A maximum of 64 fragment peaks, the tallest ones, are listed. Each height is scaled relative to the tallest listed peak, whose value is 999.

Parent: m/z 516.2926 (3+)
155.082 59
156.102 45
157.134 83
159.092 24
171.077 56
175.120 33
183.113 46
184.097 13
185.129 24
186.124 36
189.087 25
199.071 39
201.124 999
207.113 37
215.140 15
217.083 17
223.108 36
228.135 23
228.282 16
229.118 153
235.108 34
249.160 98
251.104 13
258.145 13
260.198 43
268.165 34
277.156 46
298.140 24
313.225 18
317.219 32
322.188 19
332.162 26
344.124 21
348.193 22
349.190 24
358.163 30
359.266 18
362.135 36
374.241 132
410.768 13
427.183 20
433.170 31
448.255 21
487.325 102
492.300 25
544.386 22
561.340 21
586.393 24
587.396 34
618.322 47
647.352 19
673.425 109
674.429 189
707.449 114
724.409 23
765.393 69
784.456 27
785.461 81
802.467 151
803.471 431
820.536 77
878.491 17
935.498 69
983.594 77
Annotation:
* 260.20 = y2 +LK
* 359.27 = y3 +V
* 544.39 = y4 +K(+57.02)
* 707.45 = y5 +Y
* 820.54 = y6 +I
* 410.77 = y6++
* 983.59 = y7 +Y
* 492.30 = y7++
* 217.08 = b2 +ES
* 199.07 = b2-H2O
* 362.14 = b3-H2O
* 433.17 = b4-H2O
* 189.09 = a2
Sequence: ESYAIYIYK(+57.02)VLK
How sure: low

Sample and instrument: The sample comes from Bombyx mori. Conditions of this sample: material: whole animal; time: pupa, day 3 post-pupation; stage: pupa. Cleaved with trypsin. Mass spectrometer: Orbitrap Exploris 480. Fragmentation method: HCD.